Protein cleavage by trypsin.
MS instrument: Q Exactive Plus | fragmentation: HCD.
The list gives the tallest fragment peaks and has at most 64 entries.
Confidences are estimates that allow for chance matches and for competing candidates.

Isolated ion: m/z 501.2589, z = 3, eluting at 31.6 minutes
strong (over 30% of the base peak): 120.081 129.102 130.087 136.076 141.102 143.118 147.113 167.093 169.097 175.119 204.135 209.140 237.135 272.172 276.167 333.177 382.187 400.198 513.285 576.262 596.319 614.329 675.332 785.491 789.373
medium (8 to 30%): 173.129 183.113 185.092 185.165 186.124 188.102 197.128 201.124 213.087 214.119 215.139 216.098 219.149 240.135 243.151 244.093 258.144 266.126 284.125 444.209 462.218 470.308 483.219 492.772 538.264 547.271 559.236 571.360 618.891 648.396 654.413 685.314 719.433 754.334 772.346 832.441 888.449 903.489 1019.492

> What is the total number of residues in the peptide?
Length: 13 residues.

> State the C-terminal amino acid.
Lysine, K.

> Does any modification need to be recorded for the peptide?
No, there is none to report.

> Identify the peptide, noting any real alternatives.
HVYITVNVNEGEK (almost certain)

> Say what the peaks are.
129.10 [y1-H2O]; 130.09 [y1-NH3]; 136.08 [Imm-Y]; 147.11 [y1]; 167.09 [y3(2+)]; 173.13 [int(TV-CO)]; 183.11 [int(TV-H2O)]; 186.12 [int(VN-CO)]; 197.13 [int(IT-H2O)]; 201.12 [int(TV)]; 209.14 [a2]; 214.12 [int(VN)]; 215.14 [int(IT)]; 216.10 [int(NE-CO)]; 237.14 [b2]; 244.09 [int(NE)]; 258.14 [y2-H2O]; 333.18 [y3]; 382.19 [b3-H2O]; 400.20 [b3]; 444.21 [y4-H2O]; 462.22 [y4]; 513.29 [b4]; 559.24 [y5-NH3]; 576.26 [y5]; 596.32 [b5-H2O]; 614.33 [b5]; 675.33 [y6]; 772.35 [y7-NH3]; 789.37 [y7]; 888.45 [y8]